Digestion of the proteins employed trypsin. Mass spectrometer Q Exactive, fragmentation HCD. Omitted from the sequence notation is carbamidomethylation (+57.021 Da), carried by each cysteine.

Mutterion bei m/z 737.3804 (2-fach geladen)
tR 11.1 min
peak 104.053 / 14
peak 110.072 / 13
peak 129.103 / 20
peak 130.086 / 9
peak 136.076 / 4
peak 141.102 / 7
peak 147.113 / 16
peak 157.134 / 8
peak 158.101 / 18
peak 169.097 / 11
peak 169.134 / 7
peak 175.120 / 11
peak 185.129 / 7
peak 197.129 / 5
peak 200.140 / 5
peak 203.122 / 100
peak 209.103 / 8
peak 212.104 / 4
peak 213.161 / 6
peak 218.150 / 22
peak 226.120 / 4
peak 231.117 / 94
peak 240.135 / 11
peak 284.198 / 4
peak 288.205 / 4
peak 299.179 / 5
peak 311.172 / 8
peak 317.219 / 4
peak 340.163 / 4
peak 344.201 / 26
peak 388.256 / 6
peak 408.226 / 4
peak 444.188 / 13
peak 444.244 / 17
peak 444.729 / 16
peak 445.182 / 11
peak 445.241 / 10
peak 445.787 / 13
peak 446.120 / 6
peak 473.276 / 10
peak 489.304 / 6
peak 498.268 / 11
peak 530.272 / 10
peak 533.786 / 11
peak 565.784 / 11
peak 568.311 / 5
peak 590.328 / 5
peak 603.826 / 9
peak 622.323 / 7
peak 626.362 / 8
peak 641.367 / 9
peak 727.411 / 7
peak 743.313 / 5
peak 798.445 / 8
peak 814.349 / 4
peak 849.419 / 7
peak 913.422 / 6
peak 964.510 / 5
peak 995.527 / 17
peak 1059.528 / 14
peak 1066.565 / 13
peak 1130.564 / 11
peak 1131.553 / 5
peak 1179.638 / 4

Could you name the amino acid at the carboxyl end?
Lysine, K.

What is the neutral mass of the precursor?
1472.746 Da [(m/z − 1.00728) × 2].

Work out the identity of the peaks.
147.113: y1 | 218.150: y2 | 317.219: y3 | 388.256: y4 | 489.304: y5 | 626.362: y6 | 727.411: y7 | 798.445: y8 | 1059.528: y11 | 530.272: y11 2+ | 1130.564: y12 | 565.784: y12 2+ | 622.323: y13 2+ | 231.117: b2 | 344.201: b3 | 129.103: y1-H2O | 130.086: y1-NH3 | 200.140: y2-H2O | 995.527: y11-CH4SO | 498.268: y11-CH4SO 2+ | 1066.565: y12-CH4SO | 533.786: y12-CH4SO 2+ | 590.328: y13-CH4SO 2+ | 203.122: a2 | 157.134: int(IA-CO) | 185.129: int(IA) | 213.161: int(VI) | 284.198: int(VIA) | 340.163: int(THT) | 104.053: immonium M | 110.072: immonium H

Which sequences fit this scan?
- MVIAGGM[+15.9949]ATHTAVAK, 0.99

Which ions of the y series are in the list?
y1, y2, y3, y4, y5, y6, y7, y8, y11, y12 and y13.

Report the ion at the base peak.
It is a2 at m/z 203.122: the first 2 residues (MV), charge 1+, minus CO.

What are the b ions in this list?
b2 and b3.